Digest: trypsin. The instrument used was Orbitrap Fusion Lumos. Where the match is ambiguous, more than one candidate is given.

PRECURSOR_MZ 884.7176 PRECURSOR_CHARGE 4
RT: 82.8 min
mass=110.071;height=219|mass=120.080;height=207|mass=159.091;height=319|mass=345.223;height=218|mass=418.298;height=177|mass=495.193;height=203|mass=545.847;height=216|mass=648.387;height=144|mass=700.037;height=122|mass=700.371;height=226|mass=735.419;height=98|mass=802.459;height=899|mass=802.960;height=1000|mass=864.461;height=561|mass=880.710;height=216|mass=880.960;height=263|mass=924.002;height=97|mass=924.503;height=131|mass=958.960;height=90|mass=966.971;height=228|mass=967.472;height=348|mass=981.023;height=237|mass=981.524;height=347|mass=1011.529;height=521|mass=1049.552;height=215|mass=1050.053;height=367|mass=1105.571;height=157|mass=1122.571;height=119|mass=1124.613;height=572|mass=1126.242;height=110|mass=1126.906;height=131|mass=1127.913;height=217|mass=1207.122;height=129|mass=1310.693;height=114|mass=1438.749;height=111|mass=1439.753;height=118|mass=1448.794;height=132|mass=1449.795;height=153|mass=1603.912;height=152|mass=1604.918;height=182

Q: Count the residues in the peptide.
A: Peptide length = 25 residues.

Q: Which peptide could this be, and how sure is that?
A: [TMTpro]-ITESEFLWQHNQDPMAVDK[TMTpro]LAEGIR 99%

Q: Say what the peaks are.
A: 110.071 -> immonium H; 120.080 -> immonium F; 159.091 -> immonium W; 345.223 -> y3; 418.298 -> b1; 495.193 -> internal HNQD; 545.847 -> y7^2; 648.387 -> b3; 700.037 -> y16^3; 700.371 -> y16^3 13C; 735.419 -> b4; 802.459 -> y12^2; 802.960 -> y12^2 13C; 864.461 -> b5; 924.002 -> y14^2; 924.503 -> y14^2 13C; 966.971 -> b13^2; 967.472 -> b13^2 13C; 981.023 -> y15^2; 981.524 -> y15^2 13C; 1011.529 -> b6; 1049.552 -> y16^2; 1050.053 -> y16^2 13C; 1124.613 -> b7; 1310.693 -> b8; 1438.749 -> b9; 1439.753 -> b9 13C; 1603.912 -> y12; 1604.918 -> y12 13C

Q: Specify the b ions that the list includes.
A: b1, b3, b4, b5, b6, b7, b8, b9 and b13.